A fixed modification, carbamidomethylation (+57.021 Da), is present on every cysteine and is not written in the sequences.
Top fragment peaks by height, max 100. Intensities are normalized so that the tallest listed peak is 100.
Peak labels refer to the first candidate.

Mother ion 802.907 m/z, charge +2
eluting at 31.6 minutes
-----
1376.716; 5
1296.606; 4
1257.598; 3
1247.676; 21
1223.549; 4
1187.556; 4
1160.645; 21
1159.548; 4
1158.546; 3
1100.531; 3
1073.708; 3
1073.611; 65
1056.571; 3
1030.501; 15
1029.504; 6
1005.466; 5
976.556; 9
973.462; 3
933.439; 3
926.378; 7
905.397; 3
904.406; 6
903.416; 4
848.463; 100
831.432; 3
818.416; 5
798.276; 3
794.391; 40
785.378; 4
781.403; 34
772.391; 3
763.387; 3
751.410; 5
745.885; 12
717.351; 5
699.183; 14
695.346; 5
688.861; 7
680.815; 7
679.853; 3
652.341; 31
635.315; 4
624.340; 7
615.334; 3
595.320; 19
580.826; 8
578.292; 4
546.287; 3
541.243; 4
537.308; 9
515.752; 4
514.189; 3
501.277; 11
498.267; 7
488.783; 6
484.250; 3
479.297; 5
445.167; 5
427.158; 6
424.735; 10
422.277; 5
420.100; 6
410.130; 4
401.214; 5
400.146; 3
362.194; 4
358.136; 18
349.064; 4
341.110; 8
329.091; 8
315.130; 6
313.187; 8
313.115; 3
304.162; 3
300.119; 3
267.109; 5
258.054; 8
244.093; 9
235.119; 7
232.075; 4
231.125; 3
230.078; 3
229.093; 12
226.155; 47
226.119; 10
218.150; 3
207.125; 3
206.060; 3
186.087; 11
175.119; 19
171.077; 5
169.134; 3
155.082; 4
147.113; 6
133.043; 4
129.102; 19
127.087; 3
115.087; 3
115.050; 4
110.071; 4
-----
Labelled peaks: y1 175.119, y2 304.162, y3 401.214, y4 498.267, y5 595.320, y6 652.341, y7 751.410, y8 848.463, y8^2 424.735, y9 976.556, y9^2 488.783, y10 1073.611, y10^2 537.308, y11 1160.645, y11^2 580.826, y12 1247.676, y12^2 624.340, y13 1376.716, y13^2 688.861, y14^2 745.885, b1 115.050, b2 229.093, b3 358.136, b4 445.167, y5-NH3 578.292, y6-NH3 635.315, y8-NH3 831.432, y12-H2O^2 615.334, y13-H2O^2 679.853, b3-NH3 341.110, b4-H2O 427.158, b5-H2O 514.189, parent-NH3^2 794.391, int(GP-CO) 127.087, int(GP) 155.082, int(PK) 226.155, int(NE) 244.093, int(SPK) 313.187, int(PKPV) 422.277, int(PKPVG) 479.297
Proposed peptide: [+43.0058]-ANESSPKPVGPPPER
Estimated confidence: confident, 99%
Mods: carbamylation on the N-terminus; Matched intensity: 63%; Bond coverage: 14 of 14; Protein: Allograft inflammatory factor 1-like (AIF1L, Q9BQI0); Taxon: Homo sapiens

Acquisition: Taxonomy: Homo sapiens. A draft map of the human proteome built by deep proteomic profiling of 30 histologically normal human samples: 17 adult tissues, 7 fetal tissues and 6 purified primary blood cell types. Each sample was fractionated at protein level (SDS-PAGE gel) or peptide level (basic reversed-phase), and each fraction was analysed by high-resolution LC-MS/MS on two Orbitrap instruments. Recorded for this sample: clinical group: histologically normal; time: adult; material: spinal cord; extract: basic reversed-phase peptide fractionation; method: basic reversed-phase fractionation, LTQ Orbitrap Elite; fraction: 13. Digest: trypsin. Fragmentation by HCD.